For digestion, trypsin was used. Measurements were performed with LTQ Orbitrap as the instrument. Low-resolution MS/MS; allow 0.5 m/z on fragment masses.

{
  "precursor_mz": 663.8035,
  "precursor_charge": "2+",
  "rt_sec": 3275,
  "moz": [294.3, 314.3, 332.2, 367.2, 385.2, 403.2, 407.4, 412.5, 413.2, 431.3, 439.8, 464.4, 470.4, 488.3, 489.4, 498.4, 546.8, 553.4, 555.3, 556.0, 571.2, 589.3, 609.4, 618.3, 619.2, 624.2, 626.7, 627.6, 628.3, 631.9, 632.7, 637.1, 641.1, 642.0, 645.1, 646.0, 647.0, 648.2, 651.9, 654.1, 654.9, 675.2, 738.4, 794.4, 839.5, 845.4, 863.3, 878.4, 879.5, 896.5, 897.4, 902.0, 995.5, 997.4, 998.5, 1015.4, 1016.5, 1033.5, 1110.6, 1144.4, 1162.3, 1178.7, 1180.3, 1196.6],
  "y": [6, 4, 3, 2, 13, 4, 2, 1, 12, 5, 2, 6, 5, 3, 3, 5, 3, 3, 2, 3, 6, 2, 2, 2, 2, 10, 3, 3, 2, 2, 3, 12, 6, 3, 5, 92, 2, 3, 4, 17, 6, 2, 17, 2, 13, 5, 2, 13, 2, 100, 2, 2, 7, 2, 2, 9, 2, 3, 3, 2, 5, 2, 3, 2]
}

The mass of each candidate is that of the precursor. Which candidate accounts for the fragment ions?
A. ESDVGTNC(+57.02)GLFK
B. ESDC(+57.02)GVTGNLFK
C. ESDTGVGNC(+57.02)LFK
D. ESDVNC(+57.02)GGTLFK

ESDVGTNC(+57.02)GLFK, option A. Tally of matched b and y ions: 18 for A, 10 for B, 12 for C and 11 for D.

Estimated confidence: 0.99
Fragment matches:
y2 294.3
b3-18 314.3
b3 332.2
a4 403.2
y3 407.4
b4-18 413.2
b4 431.3
y4 464.4
b5-18 470.4
b5 488.3
y9^2+ 498.4
b6-18 571.2
b6 589.3
y5 624.2
y6 738.4
y7 839.5
b8-18 845.4
y8-18 878.4
y8 896.5
y8 isotope 897.4
y9 995.5
b10-18 1015.4
b10 1033.5
y10 1110.6